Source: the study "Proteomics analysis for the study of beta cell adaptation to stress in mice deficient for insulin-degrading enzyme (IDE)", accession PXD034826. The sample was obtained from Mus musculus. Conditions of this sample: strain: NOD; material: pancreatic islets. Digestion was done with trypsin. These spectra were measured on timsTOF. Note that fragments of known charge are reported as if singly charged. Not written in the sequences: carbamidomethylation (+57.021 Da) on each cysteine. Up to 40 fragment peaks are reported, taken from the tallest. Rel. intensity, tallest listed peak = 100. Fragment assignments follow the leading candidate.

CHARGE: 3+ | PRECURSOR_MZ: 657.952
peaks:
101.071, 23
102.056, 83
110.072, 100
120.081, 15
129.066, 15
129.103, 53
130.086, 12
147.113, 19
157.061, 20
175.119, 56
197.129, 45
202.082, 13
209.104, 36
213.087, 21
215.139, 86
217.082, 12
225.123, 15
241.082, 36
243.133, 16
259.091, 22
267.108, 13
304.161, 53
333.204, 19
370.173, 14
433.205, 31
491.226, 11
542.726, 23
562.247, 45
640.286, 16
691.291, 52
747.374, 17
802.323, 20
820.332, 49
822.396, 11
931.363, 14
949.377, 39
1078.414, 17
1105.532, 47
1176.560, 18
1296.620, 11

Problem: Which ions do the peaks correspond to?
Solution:
* 175.119 = y1 +R
* 304.161 = y2 +E
* 433.205 = y3 +E
* 562.247 = y4 +E
* 691.291 = y5 +E
* 820.332 = y6 +E
* 949.377 = y7 +E
* 1078.414 = y8 +E
* 243.133 = b2 +EL
* 802.323 = y6-H2O
* 931.363 = y7-H2O
* 225.123 = b2-H2O
* 491.226 = b4-H2O
* 747.374 = b6-H2O
* 102.056 = a1
* 215.139 = a2
* 241.082 = int(EE-H2O)
* 259.091 = int(EE)
* 267.108 = int(EH)
* 101.071 = Q immonium
* 110.072 = H immonium

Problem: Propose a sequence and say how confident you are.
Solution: ELEHKQEEEEEEEER (confident, 99%)

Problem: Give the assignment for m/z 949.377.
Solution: The peak at m/z 949.377 comes from y7, that is, the last 7 residues (EEEEEER), charge 1+.

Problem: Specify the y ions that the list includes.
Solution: y1, y2, y3, y4, y5, y6, y7 and y8.